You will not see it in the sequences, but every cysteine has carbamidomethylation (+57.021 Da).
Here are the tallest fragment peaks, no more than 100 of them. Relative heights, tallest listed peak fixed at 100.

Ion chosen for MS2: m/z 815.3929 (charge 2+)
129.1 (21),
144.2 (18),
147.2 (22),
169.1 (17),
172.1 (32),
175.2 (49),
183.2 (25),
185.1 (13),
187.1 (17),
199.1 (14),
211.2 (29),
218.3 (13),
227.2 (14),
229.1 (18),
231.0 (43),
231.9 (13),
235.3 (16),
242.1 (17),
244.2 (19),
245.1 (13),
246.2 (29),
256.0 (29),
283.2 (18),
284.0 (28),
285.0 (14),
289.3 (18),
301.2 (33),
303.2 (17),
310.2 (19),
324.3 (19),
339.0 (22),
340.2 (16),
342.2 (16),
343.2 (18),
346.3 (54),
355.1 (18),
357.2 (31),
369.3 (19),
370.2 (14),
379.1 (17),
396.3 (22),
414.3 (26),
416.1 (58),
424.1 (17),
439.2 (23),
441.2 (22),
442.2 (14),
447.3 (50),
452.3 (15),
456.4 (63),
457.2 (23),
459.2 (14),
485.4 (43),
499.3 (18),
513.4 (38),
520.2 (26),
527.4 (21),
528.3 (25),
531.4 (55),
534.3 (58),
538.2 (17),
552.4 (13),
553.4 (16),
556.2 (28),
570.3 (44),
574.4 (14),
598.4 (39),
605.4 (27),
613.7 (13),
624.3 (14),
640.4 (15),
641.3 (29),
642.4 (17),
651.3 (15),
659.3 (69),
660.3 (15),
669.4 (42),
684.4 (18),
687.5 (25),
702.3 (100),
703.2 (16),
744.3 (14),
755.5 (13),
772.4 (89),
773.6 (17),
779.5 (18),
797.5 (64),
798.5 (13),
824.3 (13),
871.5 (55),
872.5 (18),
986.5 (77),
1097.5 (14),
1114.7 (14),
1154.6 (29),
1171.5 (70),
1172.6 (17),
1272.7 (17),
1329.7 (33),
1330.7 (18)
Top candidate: NGEGTGQDVLQDLQR (0.99)
Modified residues: none
Monoisotopic mass: 1628.7754 Da
Share of listed intensity explained: 35%
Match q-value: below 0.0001
Source protein: Ankyrin repeat- and BTB/POZ domain-containing protein 3 (ABTB3, A6QL63)
Position in protein: 1071-1085
Fragment ions:
  175.2 y1
  303.2 y2
  416.1 y3
  531.4 y4
  659.3 y5
  772.4 y6
  871.5 y7
  986.5 y8
  1114.7 y9
  1171.5 y10
  1272.7 y11
  1329.7 y12
  172.1 b2
  301.2 b3
  459.2 b5
  641.3 y5-H2O
  755.5 y6-NH3
  1097.5 y9-NH3
  1154.6 y10-NH3
  283.2 b3-H2O
  284.0 b3-NH3
  441.2 b5-H2O
  499.3 b6-NH3
  660.3 y5+i
  773.6 y6+i
  872.5 y7+i
  1172.6 y10+i
  1330.7 y12+i

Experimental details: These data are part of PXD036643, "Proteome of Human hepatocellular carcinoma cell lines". This one is from Homo sapiens. The sample: run type: fraction series; strain: HCCLM3; material: cultured cells; health: hepatocellular carcinoma; medium: DMEM with 10% fetal bovine serum; extract: whole-cell lysate tryptic peptides, high-pH reversed-phase fractionated; fraction: 2. Proteolysis was carried out with trypsin. MS/MS on Q Exactive HF, fragmentation by HCD. The fragment scans are low resolution (about ±0.5 m/z).